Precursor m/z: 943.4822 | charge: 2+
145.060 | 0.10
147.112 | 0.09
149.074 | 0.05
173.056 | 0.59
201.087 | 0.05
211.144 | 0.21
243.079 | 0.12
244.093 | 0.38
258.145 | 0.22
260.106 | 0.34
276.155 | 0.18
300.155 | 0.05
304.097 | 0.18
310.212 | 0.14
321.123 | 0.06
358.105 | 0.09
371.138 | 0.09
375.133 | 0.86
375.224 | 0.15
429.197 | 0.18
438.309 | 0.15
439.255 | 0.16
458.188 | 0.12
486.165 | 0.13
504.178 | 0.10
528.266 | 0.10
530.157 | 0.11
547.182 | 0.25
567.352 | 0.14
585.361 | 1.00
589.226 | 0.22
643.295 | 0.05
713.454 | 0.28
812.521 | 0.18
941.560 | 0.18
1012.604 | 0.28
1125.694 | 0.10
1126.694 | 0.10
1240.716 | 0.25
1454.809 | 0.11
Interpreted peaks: 147.11: y1+; 276.16: y2+; 375.22: y3+; 585.36: y5+; 713.45: y6+; 812.52: y7+; 941.56: y8+; 1012.60: y9+; 1125.69: y10+; 1240.72: y11+; 1454.81: y13+; 173.06: b1+; 304.10: b2+; 547.18: b4+; 258.15: y2-H2O+; 567.35: y5-H2O+; 530.16: b4-NH3+; 145.06: a1+; 201.09: internal AE; 211.14: internal PL; 244.09: internal QD; 260.11: internal MQ; 300.16: internal DLA; 310.21: internal PLV; 375.13: internal MQD; 429.20: internal DLAE; 438.31: internal VKPL; 439.26: internal PLVE; 458.19: internal QDVD; 1126.69: y10+ M+1
Call: [Carbamyl]-EMQDVDLAEVKPLVEK
ID confidence: confident
Runners-up: none
Molecular formula: C81H136N20O29S
Monoisotopic mass: 1884.9503 Da
Matched intensity: 87%
Bond coverage: 14 of 15
Source protein: Protein NDRG1 (NDRG1, Q92597)

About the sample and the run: The sample material stems from Homo sapiens. Conditions of this sample: material: lung tissue; clinical group: lung squamous cell carcinoma tumor; method: label-free LC-MS/MS, Q Exactive, basic reversed-phase fractionation; fraction: bRPLC fraction 07. Enzymatic digestion was performed using trypsin. Fragmentation method: HCD.